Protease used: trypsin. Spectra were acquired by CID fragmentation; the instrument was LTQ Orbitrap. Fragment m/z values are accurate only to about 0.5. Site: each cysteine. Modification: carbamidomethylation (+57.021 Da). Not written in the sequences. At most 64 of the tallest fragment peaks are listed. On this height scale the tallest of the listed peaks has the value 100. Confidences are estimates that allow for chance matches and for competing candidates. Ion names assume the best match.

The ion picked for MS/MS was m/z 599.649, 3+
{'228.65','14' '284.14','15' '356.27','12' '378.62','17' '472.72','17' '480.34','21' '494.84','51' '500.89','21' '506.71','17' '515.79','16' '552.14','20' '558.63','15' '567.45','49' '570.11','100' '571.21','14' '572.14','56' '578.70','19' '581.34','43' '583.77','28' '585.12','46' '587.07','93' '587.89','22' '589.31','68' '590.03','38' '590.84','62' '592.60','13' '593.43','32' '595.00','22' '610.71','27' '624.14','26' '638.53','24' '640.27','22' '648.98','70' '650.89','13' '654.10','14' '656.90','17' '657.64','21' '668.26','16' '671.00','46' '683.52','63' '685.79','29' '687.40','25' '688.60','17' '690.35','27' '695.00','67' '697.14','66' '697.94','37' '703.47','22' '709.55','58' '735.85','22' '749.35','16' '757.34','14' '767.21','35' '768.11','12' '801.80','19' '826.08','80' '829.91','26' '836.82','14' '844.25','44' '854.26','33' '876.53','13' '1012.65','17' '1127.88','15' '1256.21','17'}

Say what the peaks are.
757.34 y6
844.25 y7
472.72 y8++
515.79 y9++
552.14 b5
767.21 b8
854.26 b9
697.14 b14++
826.08 b16++
593.43 precursor-H2O+++
768.11 b8 isotope

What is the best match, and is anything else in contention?
RAQPVSAGSVSSEHEKK, near certain, 99%

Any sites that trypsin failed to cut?
2, namely after R1 and K16.

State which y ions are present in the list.
y6, y7, y8 and y9.

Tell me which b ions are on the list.
b5, b8, b9, b14 and b16.

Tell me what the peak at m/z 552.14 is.
Assignment for m/z 552.14: b5, i.e. the first 5 residues (RAQPV), charge 1+.